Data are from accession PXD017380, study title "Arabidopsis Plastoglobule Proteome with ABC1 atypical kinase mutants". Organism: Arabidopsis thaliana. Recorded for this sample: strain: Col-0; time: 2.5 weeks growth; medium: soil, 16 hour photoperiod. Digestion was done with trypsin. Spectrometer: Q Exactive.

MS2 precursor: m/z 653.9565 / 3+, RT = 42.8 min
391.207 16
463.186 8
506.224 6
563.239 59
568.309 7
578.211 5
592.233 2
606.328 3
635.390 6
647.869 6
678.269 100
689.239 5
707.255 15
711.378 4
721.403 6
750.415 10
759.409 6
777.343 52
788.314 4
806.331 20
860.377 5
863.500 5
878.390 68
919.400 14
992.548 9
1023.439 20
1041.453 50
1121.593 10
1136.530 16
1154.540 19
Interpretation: DEGFEEVLYTVDGDESR [99%]
Precursor mass error: +4.9 ppm; Intensity explained: 84%; Order taken from the database: D1-E5, D14-R17
Peak labels:
m/z 678.269: y6
m/z 878.390: y8
m/z 563.239: y5
m/z 777.343: y7
m/z 1041.453: y9
m/z 806.331: b7
m/z 1023.439: y9-H2O
m/z 1154.540: y10
m/z 1136.530: y10-H2O
m/z 707.255: b6
m/z 919.400: b8
m/z 463.186: internal-EGFE
m/z 506.224: y4
m/z 860.377: y8-H2O
m/z 578.211: b5
m/z 689.239: b6-H2O
m/z 788.314: b7-H2O